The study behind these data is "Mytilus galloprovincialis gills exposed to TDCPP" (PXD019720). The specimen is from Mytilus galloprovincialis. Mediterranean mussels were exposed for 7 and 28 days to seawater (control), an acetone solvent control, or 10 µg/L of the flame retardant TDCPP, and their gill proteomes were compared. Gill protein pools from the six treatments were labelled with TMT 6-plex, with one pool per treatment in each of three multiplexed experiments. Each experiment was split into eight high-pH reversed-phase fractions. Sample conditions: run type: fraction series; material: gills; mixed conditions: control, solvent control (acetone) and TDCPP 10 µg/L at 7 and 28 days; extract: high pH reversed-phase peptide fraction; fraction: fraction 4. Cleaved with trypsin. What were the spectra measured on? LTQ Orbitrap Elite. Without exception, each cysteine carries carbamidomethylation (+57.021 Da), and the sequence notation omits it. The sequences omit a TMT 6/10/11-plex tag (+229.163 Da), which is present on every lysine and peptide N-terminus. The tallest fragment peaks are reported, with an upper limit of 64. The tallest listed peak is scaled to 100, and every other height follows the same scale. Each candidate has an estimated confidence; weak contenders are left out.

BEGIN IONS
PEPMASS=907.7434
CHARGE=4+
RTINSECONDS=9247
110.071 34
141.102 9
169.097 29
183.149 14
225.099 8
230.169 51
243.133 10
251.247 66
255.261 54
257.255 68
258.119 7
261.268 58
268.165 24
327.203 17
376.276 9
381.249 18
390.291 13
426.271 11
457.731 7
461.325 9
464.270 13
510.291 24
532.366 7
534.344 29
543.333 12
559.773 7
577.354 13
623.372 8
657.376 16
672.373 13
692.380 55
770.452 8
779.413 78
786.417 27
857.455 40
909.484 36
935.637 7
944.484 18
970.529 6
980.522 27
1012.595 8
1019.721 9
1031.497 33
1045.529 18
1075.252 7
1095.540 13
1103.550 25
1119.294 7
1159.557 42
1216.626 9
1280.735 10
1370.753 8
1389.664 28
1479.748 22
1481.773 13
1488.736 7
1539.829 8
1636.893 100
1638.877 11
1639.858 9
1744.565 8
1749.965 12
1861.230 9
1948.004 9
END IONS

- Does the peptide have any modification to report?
  No, none.

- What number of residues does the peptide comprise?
  A total of 27 residues.

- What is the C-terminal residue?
  That is lysine (K).

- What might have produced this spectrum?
  YAIDSHDQPIPAVIEIPSKDAPYDASK 99%

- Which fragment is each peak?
  - 1636.893: y11
- 779.413: b5
- 692.380: b4
- 230.169: intact tag
- 1159.557: b8
- 909.484: y6
- 110.071: Imm-H
- 1031.497: b7
- 534.344: y3
- 980.522: y7
- 268.165: int(PAV)
- 510.291: int(PAVIE)
- 381.249: int(IPAV)
- 657.376: int(PSKD)
- 464.270: b2
- 1481.773: b23-NH3^2+
- 577.354: b3
- 376.276: y1
- 623.372: int(PAVIEI)
- 1539.829: y10

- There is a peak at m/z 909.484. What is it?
  m/z 909.484 is y6: the last 6 residues (PYDASK), charge 1+.

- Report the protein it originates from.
  V-type proton ATPase subunit F (MGAL_10B055162, A0A8B6EJ15), residues 79 to 105.